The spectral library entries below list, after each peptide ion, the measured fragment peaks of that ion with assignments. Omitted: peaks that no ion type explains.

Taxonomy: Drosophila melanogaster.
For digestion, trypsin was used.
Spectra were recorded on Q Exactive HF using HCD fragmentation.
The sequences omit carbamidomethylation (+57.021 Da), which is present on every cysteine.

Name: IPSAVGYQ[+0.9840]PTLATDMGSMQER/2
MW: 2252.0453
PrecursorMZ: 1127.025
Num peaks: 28
175.119 56 y1
183.149 52 a2
211.143 49 b2
238.119 115 int. PSA-H2O
256.129 174 int. PSA
341.218 89 a4
351.203 51 b4-H2O
355.197 266 int. PSAV
369.214 181 b4
440.286 161 a5
468.284 84 b5
575.281 110 int. PSAVGY
707.320 78 y6
789.412 48 a8
817.411 148 b8
838.357 302 y7
953.381 81 y8
1054.429 135 y9
1238.544 78 y11
1339.596 69 y12
1418.646 52 y13-H2O
1419.624 69 y13-NH3
1436.652 999 y13
1547.675 73 y14-H2O
1565.689 260 y14
1728.753 127 y15
1785.786 436 y16
1884.853 112 y17
Confidence in the match: 0.99